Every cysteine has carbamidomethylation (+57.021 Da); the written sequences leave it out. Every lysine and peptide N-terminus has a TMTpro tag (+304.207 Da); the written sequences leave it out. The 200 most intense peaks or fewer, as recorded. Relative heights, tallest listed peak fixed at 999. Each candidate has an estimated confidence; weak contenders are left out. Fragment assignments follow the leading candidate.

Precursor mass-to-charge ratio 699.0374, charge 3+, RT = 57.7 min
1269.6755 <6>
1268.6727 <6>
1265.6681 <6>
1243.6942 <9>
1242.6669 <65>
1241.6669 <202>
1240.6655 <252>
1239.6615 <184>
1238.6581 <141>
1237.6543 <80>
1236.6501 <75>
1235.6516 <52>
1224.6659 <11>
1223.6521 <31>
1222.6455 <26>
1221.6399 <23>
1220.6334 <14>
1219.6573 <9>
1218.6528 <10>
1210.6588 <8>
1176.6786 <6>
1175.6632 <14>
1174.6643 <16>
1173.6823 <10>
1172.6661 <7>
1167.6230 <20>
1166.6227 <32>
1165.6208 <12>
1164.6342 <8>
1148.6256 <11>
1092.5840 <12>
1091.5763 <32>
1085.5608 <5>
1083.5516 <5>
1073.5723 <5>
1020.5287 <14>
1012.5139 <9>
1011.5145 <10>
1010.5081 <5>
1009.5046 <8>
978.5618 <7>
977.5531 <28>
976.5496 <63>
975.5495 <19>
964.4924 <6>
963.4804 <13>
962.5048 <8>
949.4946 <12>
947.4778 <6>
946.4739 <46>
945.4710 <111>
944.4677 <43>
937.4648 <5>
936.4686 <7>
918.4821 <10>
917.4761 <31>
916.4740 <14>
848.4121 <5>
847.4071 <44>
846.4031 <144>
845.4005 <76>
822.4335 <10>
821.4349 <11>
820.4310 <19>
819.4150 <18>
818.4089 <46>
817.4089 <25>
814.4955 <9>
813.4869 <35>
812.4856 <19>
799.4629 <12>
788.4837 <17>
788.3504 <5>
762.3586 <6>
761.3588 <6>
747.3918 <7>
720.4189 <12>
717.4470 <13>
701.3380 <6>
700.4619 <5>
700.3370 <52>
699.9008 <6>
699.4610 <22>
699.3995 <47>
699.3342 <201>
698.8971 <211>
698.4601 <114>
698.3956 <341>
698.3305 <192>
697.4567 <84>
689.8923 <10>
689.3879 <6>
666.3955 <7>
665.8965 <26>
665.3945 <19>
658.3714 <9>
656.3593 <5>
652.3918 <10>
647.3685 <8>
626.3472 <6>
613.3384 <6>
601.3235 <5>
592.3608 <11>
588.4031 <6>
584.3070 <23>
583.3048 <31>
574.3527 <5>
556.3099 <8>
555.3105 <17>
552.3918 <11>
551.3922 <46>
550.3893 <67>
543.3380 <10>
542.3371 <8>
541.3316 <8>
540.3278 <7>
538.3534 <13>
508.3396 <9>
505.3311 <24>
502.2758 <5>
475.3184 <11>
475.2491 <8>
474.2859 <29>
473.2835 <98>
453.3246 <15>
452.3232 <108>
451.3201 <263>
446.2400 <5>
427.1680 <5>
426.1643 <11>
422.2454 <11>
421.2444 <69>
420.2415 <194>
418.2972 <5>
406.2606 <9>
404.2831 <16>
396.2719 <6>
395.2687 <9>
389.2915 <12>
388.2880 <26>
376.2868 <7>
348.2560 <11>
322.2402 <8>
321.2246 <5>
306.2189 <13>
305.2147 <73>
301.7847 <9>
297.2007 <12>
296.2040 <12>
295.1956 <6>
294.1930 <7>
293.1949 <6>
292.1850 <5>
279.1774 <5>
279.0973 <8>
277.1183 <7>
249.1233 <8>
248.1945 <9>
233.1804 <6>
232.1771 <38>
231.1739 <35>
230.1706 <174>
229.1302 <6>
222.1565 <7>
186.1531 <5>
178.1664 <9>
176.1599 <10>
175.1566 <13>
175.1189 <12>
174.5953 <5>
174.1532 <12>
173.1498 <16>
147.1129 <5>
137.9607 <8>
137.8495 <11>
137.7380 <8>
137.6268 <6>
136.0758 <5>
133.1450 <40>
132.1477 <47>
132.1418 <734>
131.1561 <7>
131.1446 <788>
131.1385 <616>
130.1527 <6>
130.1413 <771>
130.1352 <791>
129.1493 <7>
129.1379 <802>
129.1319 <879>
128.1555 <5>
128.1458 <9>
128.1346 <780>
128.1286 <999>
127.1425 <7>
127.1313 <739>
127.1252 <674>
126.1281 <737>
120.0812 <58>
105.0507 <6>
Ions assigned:
120.0812 → immonium F
126.1281 → reporter ion
127.1252 → reporter ion
127.1313 → reporter ion
128.1286 → reporter ion
128.1346 → reporter ion
129.1319 → reporter ion
129.1379 → reporter ion
130.1352 → reporter ion
130.1413 → reporter ion
131.1385 → reporter ion
131.1446 → reporter ion
132.1418 → reporter ion
132.1477 → reporter ion
133.1450 → reporter ion
305.2147 → tag ion
306.2189 → tag ion isotope
406.2606 → b1+
451.3201 → y1+
452.3232 → y1+ isotope
453.3246 → y1+ 2nd isotope
505.3311 → b2+
538.3534 → y2+
574.3527 → b3-H2O+
592.3608 → b3+
652.3918 → y3+
720.4189 → b4+
799.4629 → y4+
949.4946 → b6+
1020.5287 → b7+
Call: TVSQNDAFEFNSK
Conf.: probable
Alternative assignments: nothing close
Modified residues: only the fixed ones
Theoretical neutral mass: 2094.0879 Da
Precursor error: +1.2 ppm
Bond coverage: 10 of 12
Precursor neutral mass: 2094.090 Da
Residues the ladder does not order: N5-D6, F8-E9

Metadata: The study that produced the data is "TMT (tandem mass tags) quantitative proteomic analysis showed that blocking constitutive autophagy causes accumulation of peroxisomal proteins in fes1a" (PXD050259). The sample originates from Arabidopsis thaliana. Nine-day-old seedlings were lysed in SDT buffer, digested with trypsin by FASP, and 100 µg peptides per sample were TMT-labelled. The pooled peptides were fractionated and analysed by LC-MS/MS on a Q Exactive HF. Recorded for this sample: material: seedlings; medium: MS solid medium. The sample was digested using trypsin. MS/MS on Q Exactive HF, fragmentation by HCD.